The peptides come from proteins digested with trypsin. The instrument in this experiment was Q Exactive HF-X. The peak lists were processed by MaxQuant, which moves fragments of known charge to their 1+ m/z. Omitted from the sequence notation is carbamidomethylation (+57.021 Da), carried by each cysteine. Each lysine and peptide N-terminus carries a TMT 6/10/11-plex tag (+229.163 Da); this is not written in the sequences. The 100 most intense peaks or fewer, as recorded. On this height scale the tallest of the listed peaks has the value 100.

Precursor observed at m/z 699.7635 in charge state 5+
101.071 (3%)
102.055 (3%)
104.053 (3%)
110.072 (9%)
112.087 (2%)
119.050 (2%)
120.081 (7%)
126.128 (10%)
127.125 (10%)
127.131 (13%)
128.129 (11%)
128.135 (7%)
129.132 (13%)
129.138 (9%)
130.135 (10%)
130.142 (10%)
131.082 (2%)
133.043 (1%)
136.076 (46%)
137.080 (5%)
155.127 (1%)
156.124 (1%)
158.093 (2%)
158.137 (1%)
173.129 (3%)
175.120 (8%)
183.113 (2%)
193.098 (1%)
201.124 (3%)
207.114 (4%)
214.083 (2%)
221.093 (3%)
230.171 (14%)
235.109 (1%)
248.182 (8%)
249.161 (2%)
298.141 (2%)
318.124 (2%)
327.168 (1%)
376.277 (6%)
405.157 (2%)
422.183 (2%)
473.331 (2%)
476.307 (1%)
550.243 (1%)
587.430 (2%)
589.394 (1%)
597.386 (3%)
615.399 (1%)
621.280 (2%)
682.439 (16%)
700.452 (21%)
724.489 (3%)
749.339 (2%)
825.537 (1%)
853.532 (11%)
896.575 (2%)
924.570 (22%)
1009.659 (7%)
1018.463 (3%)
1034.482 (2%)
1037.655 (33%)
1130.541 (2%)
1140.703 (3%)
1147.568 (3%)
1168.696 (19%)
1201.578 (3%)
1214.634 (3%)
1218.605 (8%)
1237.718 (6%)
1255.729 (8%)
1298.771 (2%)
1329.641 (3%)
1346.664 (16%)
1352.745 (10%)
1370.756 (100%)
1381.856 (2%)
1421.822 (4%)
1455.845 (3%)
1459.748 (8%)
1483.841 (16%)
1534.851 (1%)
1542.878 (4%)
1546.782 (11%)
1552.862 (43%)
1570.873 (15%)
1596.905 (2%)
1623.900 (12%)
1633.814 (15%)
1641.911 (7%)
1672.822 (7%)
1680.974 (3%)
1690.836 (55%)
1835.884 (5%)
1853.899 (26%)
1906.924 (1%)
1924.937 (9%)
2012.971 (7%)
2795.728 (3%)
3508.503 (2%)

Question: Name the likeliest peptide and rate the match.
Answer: KHEALMSDLSAYGSSIQALREQAQSCR
Confidence: 99%
Not ruled out: nothing close

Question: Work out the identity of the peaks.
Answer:
y1: 175.120
y3: 422.183
y4: 550.243
y5: 621.280
y6: 749.339
y8: 1034.482
y9: 1147.568
y10: 1218.605
y11: 1346.664
y12: 1459.748
y13: 1546.782
y14: 1633.814
y15: 1690.836
y16: 1853.899
y17: 1924.937
b1: 587.430
b2: 724.489
b3: 853.532
b4: 924.570
b5: 1037.655
b6: 1168.696
b7: 1255.729
b8: 1370.756
b9: 1483.841
b10: 1570.873
b11: 1641.911
y1-17: 158.093
y2-17: 318.124
y3-17: 405.157
y9-17: 1130.541
y10-17: 1201.578
y11-17: 1329.641
y15-18: 1672.822
y16-18: 1835.884
y17-18: 1906.924
b7-18: 1237.718
b8-18: 1352.745
b10-18: 1552.862
b11-18: 1623.900
a3: 825.537
a4: 896.575
a5: 1009.659
a6: 1140.703
a9: 1455.845
a10: 1542.878
internal-LS-28: 173.129
internal-LS-18: 183.113
internal-YG-28: 193.098
internal-LS: 201.124
internal-AY-28: 207.114
internal-YG: 221.093
internal-AY: 235.109
immonium Q: 101.071
immonium E: 102.055
immonium M: 104.053
immonium H: 110.072
immonium R-17: 112.087
immonium C(cam): 133.043
immonium Y: 136.076
tag ion: 230.171
reporter: 126.128
reporter: 127.125
reporter: 127.131
reporter: 128.129
reporter: 128.135
reporter: 129.132
reporter: 129.138
reporter: 130.135
reporter: 130.142
immonium Y iso1: 137.080

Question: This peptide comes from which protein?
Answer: Spectrin alpha chain, non-erythrocytic 1 (SPTAN1, Q13813), residues 931 to 957.

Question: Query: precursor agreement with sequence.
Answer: The error is 0.0 ppm relative to the theoretical m/z of 699.7635.

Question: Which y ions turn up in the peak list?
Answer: y1, y3, y4, y5, y6, y8, y9, y10, y11, y12, y13, y14, y15, y16 and y17.